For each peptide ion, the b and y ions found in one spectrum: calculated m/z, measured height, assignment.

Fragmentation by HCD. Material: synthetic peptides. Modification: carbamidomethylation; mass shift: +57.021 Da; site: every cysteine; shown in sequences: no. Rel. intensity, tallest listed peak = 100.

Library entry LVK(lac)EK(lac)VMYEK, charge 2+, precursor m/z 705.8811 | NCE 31
147.113 42 y1
213.160 44 b2
276.155 26 y2
371.721 1 b5^2
413.276 36 b3
435.225 1 y6^2
439.219 52 y3
499.747 1 y7^2
542.318 13 b4
568.307 1 b8^2
570.259 61 y4
599.805 65 y8^2
649.339 14 y9^2
669.328 36 y5
742.435 9 b5
841.503 4 b6
869.444 48 y6
972.543 2 b7
998.486 80 y7
1135.607 1 b8
1198.602 100 y8
1264.649 1 b9
1297.671 8 y9

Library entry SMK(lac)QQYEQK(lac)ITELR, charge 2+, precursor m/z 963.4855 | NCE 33
175.119 100 y1
219.080 7 b2
288.203 58 y2
417.246 21 y3
419.196 64 b3
518.293 66 y4
547.254 32 b4
631.377 44 y5
675.313 12 b5
831.493 35 y6
959.552 46 y7
1088.595 67 y8
1251.658 90 y9
1379.717 61 y10
1507.775 48 y11

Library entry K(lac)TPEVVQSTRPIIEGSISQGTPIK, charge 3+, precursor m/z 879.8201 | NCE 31
147.113 24 y1
260.197 6 y2
302.171 46 b2
357.250 22 y3
399.224 15 b3
422.250 5 y8^2
471.251 3 b8^2
515.319 6 y5
627.335 9 b5
643.377 7 y6
648.351 3 b11^2
730.409 8 y7
843.493 3 y8
892.499 7 y17^2
956.529 15 y18^2
987.547 8 y10
1006.063 39 y19^2
1055.597 26 y20^2
1116.589 4 y11
1120.118 9 y21^2
1168.645 100 y22^2
1219.168 9 y23^2
1229.674 6 y12
1408.779 1 b12

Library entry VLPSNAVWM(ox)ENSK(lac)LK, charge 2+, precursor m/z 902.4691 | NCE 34
147.113 36 y1
213.160 20 b2
260.197 23 y2
460.313 17 y3
469.237 50 y7^2
547.345 20 y4
661.388 10 y5
790.430 25 y6
796.393 24 y13^2
937.466 35 y7
1123.545 100 y8
1222.614 35 y9
1293.651 12 y10
1591.778 15 y13

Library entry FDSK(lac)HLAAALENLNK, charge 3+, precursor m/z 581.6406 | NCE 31
147.113 46 y1
261.156 74 y2
263.103 67 b2
309.166 2 y5^2
344.158 42 b5^2
350.135 4 b3
365.708 15 y6^2
374.240 27 y3
400.701 22 b6^2
436.219 35 b7^2
436.745 3 y8^2
471.738 21 b8^2
488.283 85 y4
507.256 12 b9^2
563.798 10 b10^2
597.336 52 y11^2
617.325 90 y5
685.341 6 b12^2
687.310 50 b5
697.394 13 y12^2
730.409 84 y6
740.910 27 y13^2
798.423 53 y14^2
800.394 51 b6
801.446 100 y7
871.431 22 b7
872.484 82 y8
942.468 39 b8
943.521 77 y9
1013.505 45 b9
1056.605 27 y10
1126.589 4 b10
1193.664 5 y11
1255.632 4 b11

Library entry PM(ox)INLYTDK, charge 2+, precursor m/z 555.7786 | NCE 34
147.113 69 y1
245.095 100 b2
262.140 50 y2
358.180 24 b3
363.187 61 y3
472.222 27 b4
526.251 42 y4
585.307 28 b5
639.335 24 y5
748.370 4 b6
753.378 51 y6
866.462 80 y7
964.444 3 b8
1013.497 32 y8

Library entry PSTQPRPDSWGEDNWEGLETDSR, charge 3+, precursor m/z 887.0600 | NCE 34
175.119 17 y1
185.092 18 b2
262.151 78 y2
286.140 4 b3
377.178 6 y3
414.198 10 b4
440.220 2 b8^2
478.226 15 y4
607.268 23 y5
667.352 6 b6
669.807 3 b12^2
720.352 12 y6
727.321 11 b13^2
777.374 100 y7
784.342 17 b14^2
847.358 2 y14^2
877.382 4 b15^2
879.432 18 b8
906.416 67 y8
966.464 8 b9
1092.496 20 y9
1123.491 18 y19^2
1152.543 8 b10
1206.539 15 y10
1209.565 7 b11
1238.044 7 y21^2
1281.560 13 y22^2
1321.566 9 y11
1338.607 7 b12
1450.608 3 y12
1453.634 12 b13
1507.630 6 y13
1567.677 13 b14
1753.756 3 b15
1780.741 4 y15
1992.821 1 y17

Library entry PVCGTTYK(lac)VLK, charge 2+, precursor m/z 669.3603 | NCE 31
147.113 69 y1
197.128 100 b2
260.197 20 y2
359.265 7 y3
414.181 27 b4
491.284 1 y8^2
559.381 6 y4
722.445 9 y5
823.492 16 y6
924.540 13 y7
981.562 39 y8
1141.592 2 y9

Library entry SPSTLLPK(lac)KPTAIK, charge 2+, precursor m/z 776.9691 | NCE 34
147.113 8 y1
185.092 13 b2
260.197 4 y2
272.124 5 b3
331.234 3 y3
373.172 11 b4
432.282 1 y4
477.803 10 y8^2
486.256 20 b5
529.334 35 y5
534.345 3 y9^2
599.340 10 b6
657.429 10 y6
684.927 2 y12^2
733.453 1 y13^2
857.545 4 y7
954.598 100 y8
1067.682 29 y9
1180.766 9 y10
1281.814 5 y11
1293.741 1 b12
1368.846 7 y12